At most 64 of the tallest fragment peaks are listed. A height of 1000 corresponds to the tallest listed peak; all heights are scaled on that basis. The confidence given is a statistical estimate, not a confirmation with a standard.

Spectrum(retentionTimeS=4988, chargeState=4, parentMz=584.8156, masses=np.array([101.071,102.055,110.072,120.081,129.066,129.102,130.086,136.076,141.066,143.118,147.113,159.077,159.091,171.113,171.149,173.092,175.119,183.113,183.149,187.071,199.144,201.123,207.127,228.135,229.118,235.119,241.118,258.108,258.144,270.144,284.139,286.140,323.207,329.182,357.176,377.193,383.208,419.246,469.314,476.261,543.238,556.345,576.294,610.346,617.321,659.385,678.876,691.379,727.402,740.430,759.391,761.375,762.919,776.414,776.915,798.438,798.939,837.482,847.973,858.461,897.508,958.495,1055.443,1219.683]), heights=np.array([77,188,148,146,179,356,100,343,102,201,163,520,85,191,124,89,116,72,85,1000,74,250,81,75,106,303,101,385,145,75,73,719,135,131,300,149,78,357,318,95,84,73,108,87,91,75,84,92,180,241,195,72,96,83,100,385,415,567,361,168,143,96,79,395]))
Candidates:
- DAVAGEVVAAPHPWVPPSSPPKK (firm)
Modified residues: none; Chemical formula: C108H166N28O30; Calculated mass: 2335.2325 Da; Intensity explained: 81%; Bond coverage: 15 of 22; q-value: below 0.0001
Assignments:
b2: 187.071
b3: 286.140
y8: 837.482
a2: 159.077
y15^2 13C: 798.939
y11: 1219.683
internal AGE: 258.108
y15^2: 798.438
y16^2: 847.973
y8^2: 419.246
y1-H2O: 129.102
y4: 469.314
internal PH: 235.119
b4: 357.176
internal EV-CO: 201.123
y7: 740.430
internal AV-CO: 143.118
internal AV: 171.113
imm(E): 102.055
y13^2: 727.402
internal AG: 129.066
y1: 147.113
internal AAPH: 377.193
imm(H): 110.072
a3: 258.144
y17^2: 897.508
internal PPK: 323.207
a4: 329.182
internal VV-CO: 171.149
internal EV: 229.118
y1-NH3: 130.086
y14^2: 762.919
internal PHPWV: 617.321
y11^2: 610.346
imm(W): 159.091
b6: 543.238
y12^2: 678.876
internal PWV: 383.208
internal AG-CO: 101.071
internal VAG: 228.135
internal VV: 199.144
y5: 556.345
internal PW: 284.139

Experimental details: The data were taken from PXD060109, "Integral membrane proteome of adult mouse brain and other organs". The analysed material came from Mus musculus. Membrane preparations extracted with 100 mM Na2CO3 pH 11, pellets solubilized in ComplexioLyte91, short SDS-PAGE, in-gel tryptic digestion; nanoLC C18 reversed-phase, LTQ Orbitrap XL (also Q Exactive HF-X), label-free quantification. Recorded for this sample: genotype: wild type; material: skeletal muscle; extract: integral membrane fraction (carbonate-extracted); time: adult. Digestion of the proteins employed trypsin.